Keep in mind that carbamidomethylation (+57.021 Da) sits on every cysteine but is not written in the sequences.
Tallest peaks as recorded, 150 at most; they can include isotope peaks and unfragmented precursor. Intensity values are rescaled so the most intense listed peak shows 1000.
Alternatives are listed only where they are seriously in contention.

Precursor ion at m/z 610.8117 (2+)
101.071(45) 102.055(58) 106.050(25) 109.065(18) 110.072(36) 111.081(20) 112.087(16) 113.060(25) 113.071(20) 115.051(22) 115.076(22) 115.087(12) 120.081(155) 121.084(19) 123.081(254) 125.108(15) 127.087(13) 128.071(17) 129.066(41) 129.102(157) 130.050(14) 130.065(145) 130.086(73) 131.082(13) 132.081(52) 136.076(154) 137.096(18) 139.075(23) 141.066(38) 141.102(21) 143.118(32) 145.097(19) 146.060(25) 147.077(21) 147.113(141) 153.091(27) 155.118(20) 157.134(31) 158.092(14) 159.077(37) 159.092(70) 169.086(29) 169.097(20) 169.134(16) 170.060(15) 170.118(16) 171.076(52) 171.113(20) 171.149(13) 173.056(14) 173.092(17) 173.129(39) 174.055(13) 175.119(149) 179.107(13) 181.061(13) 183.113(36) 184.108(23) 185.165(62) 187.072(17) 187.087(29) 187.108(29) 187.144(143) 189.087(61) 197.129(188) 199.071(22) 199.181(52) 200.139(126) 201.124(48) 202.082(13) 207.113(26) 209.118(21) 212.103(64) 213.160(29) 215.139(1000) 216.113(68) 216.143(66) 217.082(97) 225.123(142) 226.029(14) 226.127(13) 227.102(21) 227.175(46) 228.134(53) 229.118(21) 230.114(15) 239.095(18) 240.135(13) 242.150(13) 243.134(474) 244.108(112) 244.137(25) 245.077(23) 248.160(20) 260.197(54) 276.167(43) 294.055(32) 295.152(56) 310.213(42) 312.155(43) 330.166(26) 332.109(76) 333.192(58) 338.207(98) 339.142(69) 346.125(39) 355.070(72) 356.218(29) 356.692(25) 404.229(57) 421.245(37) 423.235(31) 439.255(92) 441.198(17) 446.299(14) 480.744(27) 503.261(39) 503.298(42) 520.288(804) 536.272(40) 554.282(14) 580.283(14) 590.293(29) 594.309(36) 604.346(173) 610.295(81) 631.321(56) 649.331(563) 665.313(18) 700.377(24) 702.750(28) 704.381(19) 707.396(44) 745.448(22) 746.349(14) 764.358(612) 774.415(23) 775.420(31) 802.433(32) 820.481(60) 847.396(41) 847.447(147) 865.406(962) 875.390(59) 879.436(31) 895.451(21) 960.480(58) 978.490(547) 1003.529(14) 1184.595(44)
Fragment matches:
175.119 y1 +R
276.167 y2 +T
423.235 y3 +F
520.288 y4 +P
649.331 y5 +E
764.358 y6 +D
865.406 y7 +T
978.490 y8 +L
243.134 b2 +EL
356.218 b3 +L
158.092 y1-NH3
503.261 y4-NH3
631.321 y5-H2O
746.349 y6-H2O
847.396 y7-H2O
960.480 y8-H2O
480.744 y8-H2O(2+)
225.123 b2-H2O
338.207 b3-H2O
439.255 b4-H2O
554.282 b5-H2O
102.055 a1
215.139 a2
189.087 int(TD-CO)
199.071 int(TD-H2O)
199.181 int(LL-CO)
217.082 int(TD)
227.102 int(EP)
227.175 int(LL)
245.077 int(DE)
312.155 int(LTD-H2O)
330.166 int(LTD)
346.125 int(TDE)
112.087 immonium R-NH3
120.081 immonium F
121.084 immonium F 13C
216.143 a2 13C
226.127 b2-H2O 13C
244.137 b2 13C
Likeliest peptide: ELLTDEPFTR
How sure: very strong
Elemental formula: C54H85N13O19 | Precursor mass error: +0.3 ppm | Backbone bonds with an ion: 8 of 9 | Neutral mass: 1219.609 Da | Order not shown by the fragments: E1-L2

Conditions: In terms of species, the sample is from Nicotiana benthamiana. Recorded for this sample: material: leaf; extract: streptavidin-enriched biotinylated proteins; treatment: biotin labelling; method: Q Exactive HF, top7; pooled peak list. Enzymatic digestion was performed using trypsin. Note that fragments of known charge are reported as if singly charged.